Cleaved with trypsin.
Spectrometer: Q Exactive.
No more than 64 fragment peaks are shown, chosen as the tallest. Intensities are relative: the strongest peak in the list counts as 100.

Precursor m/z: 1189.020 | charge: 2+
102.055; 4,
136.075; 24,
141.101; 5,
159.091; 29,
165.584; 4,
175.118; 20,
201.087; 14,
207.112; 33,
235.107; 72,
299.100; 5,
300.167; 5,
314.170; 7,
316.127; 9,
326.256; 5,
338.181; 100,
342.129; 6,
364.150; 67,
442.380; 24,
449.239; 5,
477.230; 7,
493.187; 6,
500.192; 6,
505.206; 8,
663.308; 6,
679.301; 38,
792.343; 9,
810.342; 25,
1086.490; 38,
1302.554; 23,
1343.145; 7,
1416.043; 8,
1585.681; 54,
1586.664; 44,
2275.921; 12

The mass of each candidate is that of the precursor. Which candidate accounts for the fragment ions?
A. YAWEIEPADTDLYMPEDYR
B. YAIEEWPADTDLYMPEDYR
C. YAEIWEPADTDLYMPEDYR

Option C.

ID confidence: 0.99
Interpreted peaks: 102.055 (E immonium), 136.075 (Y immonium), 159.091 (W immonium), 175.118 (y1), 201.087 (internal-AE), 207.112 (a2), 235.107 (b2), 300.167 (internal-IW), 314.170 (internal-AEI), 316.127 (internal-WE), 338.181 (y2), 342.129 (internal-PED), 364.150 (b3), 449.239 (a4), 477.230 (b4), 663.308 (b5), 679.301 (y5), 792.343 (b6), 810.342 (y6), 1086.490 (y8), 1302.554 (y10), 1585.681 (y13)